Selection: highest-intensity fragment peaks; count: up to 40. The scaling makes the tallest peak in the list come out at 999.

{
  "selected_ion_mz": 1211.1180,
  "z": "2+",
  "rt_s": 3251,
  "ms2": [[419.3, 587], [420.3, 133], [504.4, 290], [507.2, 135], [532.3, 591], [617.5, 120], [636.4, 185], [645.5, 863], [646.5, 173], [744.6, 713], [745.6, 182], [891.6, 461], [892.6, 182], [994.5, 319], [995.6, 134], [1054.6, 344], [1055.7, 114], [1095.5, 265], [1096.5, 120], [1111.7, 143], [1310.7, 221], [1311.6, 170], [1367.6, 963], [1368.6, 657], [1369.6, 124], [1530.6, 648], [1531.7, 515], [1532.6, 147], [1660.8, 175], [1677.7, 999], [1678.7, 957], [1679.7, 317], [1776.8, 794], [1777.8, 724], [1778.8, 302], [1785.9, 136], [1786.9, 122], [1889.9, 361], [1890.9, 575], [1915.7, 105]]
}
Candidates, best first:
1. (itraq8)-NIIVFYGSQTGTAEEFANR	0.99
Molecular formula: C101[13C]7H165N28[15N]O34 | Bonds covered: 11 of 18 | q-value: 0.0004 | Neutral mass: 2420.221 Da
Peak labels: 419.3 b1 | 420.3 b1 13C | 504.4 a2 | 507.2 y4 | 532.3 b2 | 617.5 a3 | 636.4 y5 | 645.5 b3 | 646.5 b3 13C | 744.6 b4 | 745.6 b4 13C | 891.6 b5 | 892.6 b5 13C | 994.5 y9 | 995.6 y9 13C | 1054.6 b6 | 1055.7 b6 13C | 1095.5 y10 | 1096.5 y10 13C | 1111.7 b7 | 1310.7 y12 | 1311.6 y12 13C | 1367.6 y13 | 1368.6 y13 13C | 1530.6 y14 | 1531.7 y14 13C | 1660.8 y15-NH3 | 1677.7 y15 | 1678.7 y15 13C | 1776.8 y16 | 1777.8 y16 13C | 1785.9 b14 | 1786.9 b14 13C | 1889.9 y17

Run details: The sample analysed here came from Rattus rattus. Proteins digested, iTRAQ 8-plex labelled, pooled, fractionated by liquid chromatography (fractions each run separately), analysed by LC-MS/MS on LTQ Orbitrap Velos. Digested with trypsin. These are CID spectra acquired on LTQ Orbitrap Velos. Fragment masses are of low resolution, good to about 0.5 m/z.